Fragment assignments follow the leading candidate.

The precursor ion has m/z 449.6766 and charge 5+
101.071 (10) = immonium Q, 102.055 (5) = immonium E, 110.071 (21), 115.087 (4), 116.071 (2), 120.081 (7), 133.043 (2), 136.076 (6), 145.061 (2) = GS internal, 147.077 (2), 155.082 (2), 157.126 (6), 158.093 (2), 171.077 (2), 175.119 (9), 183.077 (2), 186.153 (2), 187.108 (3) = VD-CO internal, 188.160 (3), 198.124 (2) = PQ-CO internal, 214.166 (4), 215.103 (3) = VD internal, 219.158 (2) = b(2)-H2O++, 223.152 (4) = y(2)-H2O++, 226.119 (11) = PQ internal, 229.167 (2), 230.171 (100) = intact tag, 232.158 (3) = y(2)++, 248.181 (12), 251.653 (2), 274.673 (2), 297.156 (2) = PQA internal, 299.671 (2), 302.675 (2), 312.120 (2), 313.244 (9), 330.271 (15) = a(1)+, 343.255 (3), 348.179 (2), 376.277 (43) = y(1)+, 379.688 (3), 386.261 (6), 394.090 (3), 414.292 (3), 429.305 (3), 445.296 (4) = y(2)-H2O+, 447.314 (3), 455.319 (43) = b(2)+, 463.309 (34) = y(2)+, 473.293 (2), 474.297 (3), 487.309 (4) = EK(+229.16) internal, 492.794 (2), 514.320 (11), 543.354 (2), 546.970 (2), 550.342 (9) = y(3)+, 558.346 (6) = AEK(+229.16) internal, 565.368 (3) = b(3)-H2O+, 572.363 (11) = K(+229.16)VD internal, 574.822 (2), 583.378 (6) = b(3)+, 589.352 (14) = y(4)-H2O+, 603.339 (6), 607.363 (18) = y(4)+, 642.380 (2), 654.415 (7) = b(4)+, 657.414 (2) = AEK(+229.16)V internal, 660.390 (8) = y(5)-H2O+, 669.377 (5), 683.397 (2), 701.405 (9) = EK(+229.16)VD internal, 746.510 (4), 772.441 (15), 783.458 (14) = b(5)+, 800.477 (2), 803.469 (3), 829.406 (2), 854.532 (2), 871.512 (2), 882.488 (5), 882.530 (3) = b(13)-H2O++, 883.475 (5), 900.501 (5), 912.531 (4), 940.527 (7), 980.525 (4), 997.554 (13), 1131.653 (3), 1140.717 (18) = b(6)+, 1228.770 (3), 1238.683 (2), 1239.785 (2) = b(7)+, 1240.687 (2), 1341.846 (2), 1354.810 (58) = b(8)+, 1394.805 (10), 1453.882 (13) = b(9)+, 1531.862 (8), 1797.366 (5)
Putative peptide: K(+229.16)PQAEK(+229.16)VDVIAGSSK(+229.16), probability 0.99
Calculated monoisotopic mass: 2243.3458 Da; Precursor error: +0.4 ppm; Matched intensity: 63%; Bonds covered: 12 of 14; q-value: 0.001; From protein: Bromodomain-containing protein 4 (BRD4, O60885); Organism: Homo sapiens; Observed mass: 2243.347 Da

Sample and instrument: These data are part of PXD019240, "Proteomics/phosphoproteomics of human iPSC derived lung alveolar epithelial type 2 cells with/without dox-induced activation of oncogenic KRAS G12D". Sample organism: Homo sapiens. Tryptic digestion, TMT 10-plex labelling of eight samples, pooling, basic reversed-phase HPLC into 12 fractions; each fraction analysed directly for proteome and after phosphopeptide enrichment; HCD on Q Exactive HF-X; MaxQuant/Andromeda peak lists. Sample details: strain: iPSC line with NKX2-1 GFP and SFTPC tdTomato reporters; material: iPSC-derived alveolar epithelial type 2 cells; genotype: doxycycline-inducible KRAS G12D in AAVS1; extract: whole proteome; tmt mix: doxycycline vs vehicle. The protease used was trypsin. Which instrument? Q Exactive HF-X. Where isotope peaks gave a fragment's charge, it was converted to its singly charged m/z.